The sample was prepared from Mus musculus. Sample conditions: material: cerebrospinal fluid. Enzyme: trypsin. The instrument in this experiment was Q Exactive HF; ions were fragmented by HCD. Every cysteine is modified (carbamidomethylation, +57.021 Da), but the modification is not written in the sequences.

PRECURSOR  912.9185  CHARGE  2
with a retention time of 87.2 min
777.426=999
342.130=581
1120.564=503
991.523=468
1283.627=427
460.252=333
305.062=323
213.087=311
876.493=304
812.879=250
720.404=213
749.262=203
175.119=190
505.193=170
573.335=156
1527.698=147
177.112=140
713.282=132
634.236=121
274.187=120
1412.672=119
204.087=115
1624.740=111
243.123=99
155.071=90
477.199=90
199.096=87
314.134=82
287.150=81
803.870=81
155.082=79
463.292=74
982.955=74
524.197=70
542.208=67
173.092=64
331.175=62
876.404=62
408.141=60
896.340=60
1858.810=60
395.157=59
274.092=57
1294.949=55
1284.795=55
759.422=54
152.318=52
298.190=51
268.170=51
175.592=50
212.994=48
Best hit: EAPDEYEDVGFIGEVR [99%]
Modified residues: none
Formula: C80H117N19O30
Calculated mass: 1823.8214 Da
Share of listed intensity explained: 74%
Backbone bonds with an ion: 13 of 15
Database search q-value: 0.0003
Protein match: Dickkopf-related protein 3 (Dkk3, Q9QUN9)
Order not shown by the fragments: E1-A2, G13-E14
Labelled peaks: y1 (175.119); y2 (274.187); y4 (460.252); y5 (573.335); y6 (720.404); y7 (777.426); y8 (876.493); y9 (991.523); y10 (1120.564); y11 (1283.627); y12 (1412.672); y13 (1527.698); y14 (1624.740); y14^2+ (812.879); b5 (542.208); y7-H2O (759.422); y14-H2O^2+ (803.870); b4-H2O (395.157); b5-H2O (524.197); a2 (173.092); int. PD (213.087); int. PDE (342.130); int. DEY (408.141); int. PDEY (505.193); int. PDEYE (634.236); int. PDEYED (749.262)